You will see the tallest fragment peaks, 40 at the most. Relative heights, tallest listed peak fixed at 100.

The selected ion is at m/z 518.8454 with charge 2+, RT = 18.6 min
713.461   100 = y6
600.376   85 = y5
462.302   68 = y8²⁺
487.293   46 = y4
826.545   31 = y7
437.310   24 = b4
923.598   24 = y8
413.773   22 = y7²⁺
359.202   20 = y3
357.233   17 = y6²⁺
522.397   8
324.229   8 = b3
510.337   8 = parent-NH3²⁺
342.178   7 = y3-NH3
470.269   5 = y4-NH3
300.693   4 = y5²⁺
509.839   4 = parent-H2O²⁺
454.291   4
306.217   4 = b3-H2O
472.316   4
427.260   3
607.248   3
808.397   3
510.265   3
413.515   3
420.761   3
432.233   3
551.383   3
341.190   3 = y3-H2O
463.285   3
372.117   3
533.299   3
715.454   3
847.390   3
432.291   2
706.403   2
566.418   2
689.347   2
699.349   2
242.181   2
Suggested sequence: LPILIKPSR
ID confidence: 99%
Mods: none
Chemical formula: C49H89N13O11
Theoretical neutral mass: 1035.6805 Da
Precursor mass error: -4.1 ppm
Intensity explained: 88%
Backbone bonds with an ion: 6 of 8
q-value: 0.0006
Source protein: CDK5 regulatory subunit-associated protein 2 (CDK5RAP2, Q96SN8)
Location: 938-946
Species: Homo sapiens
Stretches of unproven order: P7-R9

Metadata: Species sampled: Homo sapiens. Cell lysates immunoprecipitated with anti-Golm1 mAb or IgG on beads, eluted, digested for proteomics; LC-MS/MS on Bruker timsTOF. Recorded for this sample: strain: HIEC-6; treatment: control IgG pull-down; extract: immunoprecipitation. The protease used was trypsin. The mass spectrometer used for acquisition was Bruker Daltonics timsTOF series.